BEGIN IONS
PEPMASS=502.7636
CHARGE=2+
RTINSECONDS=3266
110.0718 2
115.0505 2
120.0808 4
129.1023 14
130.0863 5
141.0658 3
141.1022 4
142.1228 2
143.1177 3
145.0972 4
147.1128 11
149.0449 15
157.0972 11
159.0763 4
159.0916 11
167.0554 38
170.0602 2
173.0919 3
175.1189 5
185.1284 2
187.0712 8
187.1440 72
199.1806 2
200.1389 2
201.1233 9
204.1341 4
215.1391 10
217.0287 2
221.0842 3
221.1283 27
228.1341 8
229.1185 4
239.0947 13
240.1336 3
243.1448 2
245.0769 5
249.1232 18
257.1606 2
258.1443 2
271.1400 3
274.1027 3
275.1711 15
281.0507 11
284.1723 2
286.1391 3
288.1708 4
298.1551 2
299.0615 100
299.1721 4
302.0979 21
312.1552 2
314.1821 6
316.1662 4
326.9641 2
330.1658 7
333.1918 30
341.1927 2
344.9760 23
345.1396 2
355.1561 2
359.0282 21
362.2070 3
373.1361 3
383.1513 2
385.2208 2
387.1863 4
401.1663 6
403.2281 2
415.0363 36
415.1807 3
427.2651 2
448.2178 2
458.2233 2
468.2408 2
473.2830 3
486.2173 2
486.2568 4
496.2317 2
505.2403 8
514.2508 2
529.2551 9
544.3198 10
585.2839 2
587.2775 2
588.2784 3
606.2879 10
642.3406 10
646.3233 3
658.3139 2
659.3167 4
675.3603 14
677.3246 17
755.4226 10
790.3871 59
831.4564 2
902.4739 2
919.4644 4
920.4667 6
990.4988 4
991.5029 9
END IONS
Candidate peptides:
1. TIDMANIAR, 99%
Modifications: none; Formula: C41H73N13O14S; Precursor error: +0.6 ppm; Share of listed intensity explained: 22%; Bond coverage: 5 of 8; From protein: Pyruvate carboxylase (A0A0F7SPN6); Taxon: Phaffia rhodozyma; Stretches of unproven order: T1-I2, N6-A8
Ion assignments: 175.1189 -> y(1), 473.2830 -> y(4), 544.3198 -> y(5), 675.3603 -> y(6), 790.3871 -> y(7), 215.1391 -> b(2), 330.1658 -> b(3), 387.1863 -> y(7)-NH3 2+, 312.1552 -> b(3)-H2O, 187.1440 -> a(2), 299.1721 -> internal ANI
Likely also present: TFILGMGHK (2+), giving 147.1128 -> y(1), 249.1232 -> b(2), 284.1723 -> y(2), 341.1927 -> y(3), 362.2070 -> b(3), 529.2551 -> y(5), 642.3406 -> y(6), 755.4226 -> y(7)

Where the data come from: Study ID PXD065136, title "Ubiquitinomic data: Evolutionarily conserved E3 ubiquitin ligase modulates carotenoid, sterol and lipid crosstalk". The sample under study is from Phaffia rhodozyma. Protein digestion was performed with trypsin. Mass spectrometer Q Exactive HF-X, fragmentation HCD.